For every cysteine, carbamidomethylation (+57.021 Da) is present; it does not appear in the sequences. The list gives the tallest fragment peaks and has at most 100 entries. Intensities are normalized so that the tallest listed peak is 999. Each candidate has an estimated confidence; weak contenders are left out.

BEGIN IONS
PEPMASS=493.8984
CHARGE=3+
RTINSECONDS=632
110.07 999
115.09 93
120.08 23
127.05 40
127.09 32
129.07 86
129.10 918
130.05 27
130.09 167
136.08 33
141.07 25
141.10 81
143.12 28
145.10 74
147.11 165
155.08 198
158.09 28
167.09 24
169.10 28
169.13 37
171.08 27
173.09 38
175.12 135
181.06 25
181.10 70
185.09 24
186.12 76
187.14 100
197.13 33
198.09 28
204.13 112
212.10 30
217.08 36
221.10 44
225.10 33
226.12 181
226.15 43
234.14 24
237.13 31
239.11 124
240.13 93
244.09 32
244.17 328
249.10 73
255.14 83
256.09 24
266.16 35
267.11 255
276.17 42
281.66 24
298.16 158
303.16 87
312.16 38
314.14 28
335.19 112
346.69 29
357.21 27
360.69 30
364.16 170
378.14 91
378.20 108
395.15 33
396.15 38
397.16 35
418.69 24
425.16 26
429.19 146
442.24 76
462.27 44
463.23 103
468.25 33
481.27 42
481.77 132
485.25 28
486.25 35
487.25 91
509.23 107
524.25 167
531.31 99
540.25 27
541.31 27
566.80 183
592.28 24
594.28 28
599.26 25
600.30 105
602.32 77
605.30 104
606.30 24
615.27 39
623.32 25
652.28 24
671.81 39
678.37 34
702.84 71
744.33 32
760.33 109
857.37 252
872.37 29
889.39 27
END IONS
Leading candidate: HEEKVPCHVCGK - 99%
Elemental formula: C61H98N20O19S2
Intensity explained: 54%
Backbone bonds with an ion: 11 of 11
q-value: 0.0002
Species: Homo sapiens
Peak assignments: 110.07 (immonium H); 129.10 (y1-H2O); 267.11 (b2); 857.37 (y7); 364.16 (y3); 524.25 (b4); 130.09 (y1-NH3); 147.11 (y1); 429.19 (y7²⁺); 239.11 (a2); 204.13 (y2); 760.33 (y6); 509.23 (b8²⁺); 600.30 (y5); 605.30 (b5-H2O); 463.23 (y4); 378.14 (b3-H2O); 303.16 (b5-H2O²⁺); 186.12 (y2-H2O); 249.10 (b2-H2O); 671.81 (y11²⁺); 396.15 (b3); 312.16 (b5²⁺); 169.13 (int VP-CO); 397.16 (int CHV); 197.13 (int VP); 395.15 (int PCH); 237.13 (int HV); 360.69 (b6²⁺); 357.21 (int EKV); 623.32 (b5); 606.30 (b5-NH3)

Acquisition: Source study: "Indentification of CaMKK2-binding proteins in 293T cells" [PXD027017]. Sample organism: Homo sapiens. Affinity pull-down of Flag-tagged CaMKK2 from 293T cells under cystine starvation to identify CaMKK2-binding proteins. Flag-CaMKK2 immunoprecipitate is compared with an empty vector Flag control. Sample details: strain: HEK293T; material: cells; genotype: Flag empty vector; treatment: pull-down control (Flag empty vector); extract: anti-Flag immunoprecipitate. The proteins underwent trypsin digestion. Recorded with HCD fragmentation (instrument: Q Exactive).